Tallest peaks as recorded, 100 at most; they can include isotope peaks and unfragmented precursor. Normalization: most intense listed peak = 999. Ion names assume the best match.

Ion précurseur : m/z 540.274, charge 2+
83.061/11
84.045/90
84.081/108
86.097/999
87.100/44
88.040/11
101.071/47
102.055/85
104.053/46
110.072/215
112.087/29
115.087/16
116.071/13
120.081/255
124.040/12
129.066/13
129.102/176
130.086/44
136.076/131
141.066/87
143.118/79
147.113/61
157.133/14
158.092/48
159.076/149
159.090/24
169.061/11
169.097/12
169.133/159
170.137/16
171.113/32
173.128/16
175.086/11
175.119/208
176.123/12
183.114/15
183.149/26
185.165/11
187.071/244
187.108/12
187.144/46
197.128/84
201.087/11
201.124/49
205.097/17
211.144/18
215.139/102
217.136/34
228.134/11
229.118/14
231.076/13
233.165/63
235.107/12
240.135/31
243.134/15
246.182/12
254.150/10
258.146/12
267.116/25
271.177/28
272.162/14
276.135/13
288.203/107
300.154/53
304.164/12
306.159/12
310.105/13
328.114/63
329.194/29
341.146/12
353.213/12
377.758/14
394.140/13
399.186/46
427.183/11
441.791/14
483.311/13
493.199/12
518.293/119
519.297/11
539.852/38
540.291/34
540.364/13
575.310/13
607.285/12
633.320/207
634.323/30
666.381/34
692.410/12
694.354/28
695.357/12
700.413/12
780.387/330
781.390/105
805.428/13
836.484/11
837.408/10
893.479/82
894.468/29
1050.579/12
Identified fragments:
m/z 86.097: immonium L/I
m/z 780.387: y6+
m/z 120.081: immonium F
m/z 187.071: b2+
m/z 175.119: y1+
m/z 633.320: y5+
m/z 159.076: a2+
m/z 518.293: y4+
m/z 288.203: y2+
m/z 781.390: y6+ isotope
m/z 215.139: int. EI-CO
m/z 84.045: immonium E-H2O
m/z 102.055: immonium E
m/z 893.479: y7+
m/z 300.154: b3+
m/z 158.092: y1-NH3+
m/z 87.100: immonium L/I isotope
m/z 634.323: y5+ isotope
m/z 112.087: immonium R-NH3
m/z 271.177: y2-NH3+
m/z 243.134: int. EI
m/z 272.162: a3+
m/z 176.123: y1+ isotope
m/z 88.040: immonium D
m/z 519.297: y4+ isotope
m/z 169.061: b2-H2O+
Rank 1: GEIFDTELR
Estimated confidence: secure
Close rivals: nothing close
Chemical formula: C47H74N12O17
Intensity explained: 58%
Bonds covered: 6 of 8
Source protein: Peptidase, S8 (Subtilisin) family (MXAN_5970, Q1CZR8)
Location: 345-353
Species: Myxococcus xanthus
Neutral mass: 1078.533 Da
Residues the ladder does not order: G1-E2, T6-E7

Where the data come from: Species of origin: Myxococcus xanthus DK 1622. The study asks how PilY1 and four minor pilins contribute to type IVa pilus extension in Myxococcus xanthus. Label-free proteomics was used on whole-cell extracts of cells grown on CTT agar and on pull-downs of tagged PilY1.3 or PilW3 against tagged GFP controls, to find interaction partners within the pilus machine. Recorded for this sample: strain: DK1622 derivative. Protein cleavage by trypsin. Tandem mass spectra were obtained on Q Exactive.